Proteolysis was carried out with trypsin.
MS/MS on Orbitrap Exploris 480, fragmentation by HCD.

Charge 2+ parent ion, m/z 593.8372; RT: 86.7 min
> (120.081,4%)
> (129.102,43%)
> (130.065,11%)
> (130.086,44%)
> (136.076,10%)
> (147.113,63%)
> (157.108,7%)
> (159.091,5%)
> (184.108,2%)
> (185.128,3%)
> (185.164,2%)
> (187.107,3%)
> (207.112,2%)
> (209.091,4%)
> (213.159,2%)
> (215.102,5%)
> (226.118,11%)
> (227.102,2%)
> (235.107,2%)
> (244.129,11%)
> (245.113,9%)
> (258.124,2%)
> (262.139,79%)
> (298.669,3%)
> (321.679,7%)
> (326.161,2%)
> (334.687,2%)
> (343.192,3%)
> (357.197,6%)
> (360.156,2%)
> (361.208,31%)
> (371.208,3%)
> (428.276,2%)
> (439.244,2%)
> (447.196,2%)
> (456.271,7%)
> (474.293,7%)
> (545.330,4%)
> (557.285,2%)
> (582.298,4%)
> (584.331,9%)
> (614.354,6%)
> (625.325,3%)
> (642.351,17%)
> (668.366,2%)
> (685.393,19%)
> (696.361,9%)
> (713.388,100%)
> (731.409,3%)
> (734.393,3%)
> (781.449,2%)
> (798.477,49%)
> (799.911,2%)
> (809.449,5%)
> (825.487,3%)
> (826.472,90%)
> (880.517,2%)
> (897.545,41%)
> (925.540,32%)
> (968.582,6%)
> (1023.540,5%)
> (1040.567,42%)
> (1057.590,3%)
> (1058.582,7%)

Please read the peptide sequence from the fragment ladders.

Precursor (2+) at m/z 593.8372: neutral mass 1185.660 Da.

Series: y; read from: C-terminus; start: water plus a proton (19.018):
y1 147.113: +128.095 = K
y2 262.139: +115.026 = D
y3 361.208: +99.069 = V
y4 474.293: +113.085 = L/I
y5 545.330: +71.037 = A
y6 731.409: +186.079 = W
The whole peptide (MH+) lies 455.26 above the last y ion, matching an open gap

From the N-terminus, the b series, with one proton (1.007) as its origin:
b2 343.192: +342.185 = perhaps R + W (order unknown)
b3 456.271: +113.079 = L/I
b4 642.351: +186.080 = W
b5 713.388: +71.037 = A
b6 826.472: +113.084 = L/I
b7 925.540: +99.068 = V
b8 1040.567: +115.027 = D
From the last b ion up to MH+ less water: 128.09 = K

Partial sequence: [342.185 Da]LWALVDK. Any L could be I.

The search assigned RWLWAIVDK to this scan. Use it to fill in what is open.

The gap of 342.185 is RW, calculated 342.180.
Total: 1185.666 Da calculated, 1185.660 Da from the precursor.

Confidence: firm
Peak labels: {"b5+": 713.388, "b6+": 826.472, "y2+": 262.139, "y1+": 147.113, "a6+": 798.477, "y1-NH3+": 130.086, "y1-H2O+": 129.102, "b8+": 1040.567, "a7+": 897.545, "b7+": 925.540, "y3+": 361.208, "a5+": 685.393, "b4+": 642.351, "y2-H2O+": 244.129, "b5-NH3+": 696.361, "y2-NH3+": 245.113, "y4+": 474.293, "b3+": 456.271, "b4++": 321.679, "b5++": 357.197, "a4+": 614.354, "b6-NH3+": 809.449, "b8-NH3+": 1023.540, "internal VD": 215.102, "imm(W)": 159.091, "y5+": 545.330, "b4-NH3+": 625.325, "y6+": 731.409, "internal LWA": 371.208, "b2+": 343.192, "internal AI": 185.128, "internal VD-CO": 187.107, "internal WA": 258.124, "b3-NH3+": 439.244, "internal IV": 213.159, "a3+": 428.276, "internal WLWA": 557.285, "internal IV-CO": 185.164, "b2-NH3+": 326.161}